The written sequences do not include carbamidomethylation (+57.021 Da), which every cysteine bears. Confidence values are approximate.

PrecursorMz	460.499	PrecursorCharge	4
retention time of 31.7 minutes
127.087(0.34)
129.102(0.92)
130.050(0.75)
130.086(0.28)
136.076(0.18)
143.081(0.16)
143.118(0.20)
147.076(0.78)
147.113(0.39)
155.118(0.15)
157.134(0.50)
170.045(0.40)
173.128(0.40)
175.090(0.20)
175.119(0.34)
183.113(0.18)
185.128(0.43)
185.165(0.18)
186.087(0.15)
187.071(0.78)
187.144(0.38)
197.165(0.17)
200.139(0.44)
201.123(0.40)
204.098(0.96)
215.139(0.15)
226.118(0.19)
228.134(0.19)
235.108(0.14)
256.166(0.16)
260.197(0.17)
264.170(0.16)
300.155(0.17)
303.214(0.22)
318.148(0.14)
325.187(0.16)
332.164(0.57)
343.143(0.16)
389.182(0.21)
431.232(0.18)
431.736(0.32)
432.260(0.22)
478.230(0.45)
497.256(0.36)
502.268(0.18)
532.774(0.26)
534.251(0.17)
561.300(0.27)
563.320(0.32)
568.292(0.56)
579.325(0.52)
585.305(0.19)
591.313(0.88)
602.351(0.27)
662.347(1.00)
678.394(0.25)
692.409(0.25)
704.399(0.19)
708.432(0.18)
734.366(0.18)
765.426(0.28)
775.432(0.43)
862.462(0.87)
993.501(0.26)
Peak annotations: 147.113 (y1); 303.214 (y2); 432.260 (y3); 561.300 (y4); 662.347 (y5); 862.462 (y7); 431.736 (y7^2+); 993.501 (y8); 497.256 (y8^2+); 568.292 (y10^2+); 204.098 (b3^2+); 478.230 (b4); 591.313 (b5); 704.399 (b6); 775.432 (b7); 532.774 (b10^2+); 129.102 (y1-18); 130.086 (y1-17); 389.182 (b3-18); 264.170 (a2); 563.320 (a5); 256.166 (int IAA); 300.155 (int DAI); 332.164 (int MSI); 136.076 (immonium Y)
Hits: {"KYDAIIAAMSITEERK": "near certain"}
Elemental formula: C80H135N21O26S
Monoisotopic mass: 1837.9608 Da
Intensity explained: 49%
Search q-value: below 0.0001
Taxon: Aliivibrio salmonicida
Measured neutral mass: 1837.967 Da
Stretches of unproven order: K1-D3

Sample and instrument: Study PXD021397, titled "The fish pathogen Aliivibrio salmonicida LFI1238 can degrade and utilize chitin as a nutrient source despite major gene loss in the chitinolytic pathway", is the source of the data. Taxonomy: Aliivibrio salmonicida LFI1238. Recorded for this sample: strain: LFI1238; medium: minimal medium with 1% beta-chitin as sole carbon source; time: mid-exponential phase. For digestion, trypsin was used. Spectra were acquired by HCD fragmentation; the instrument was Q Exactive.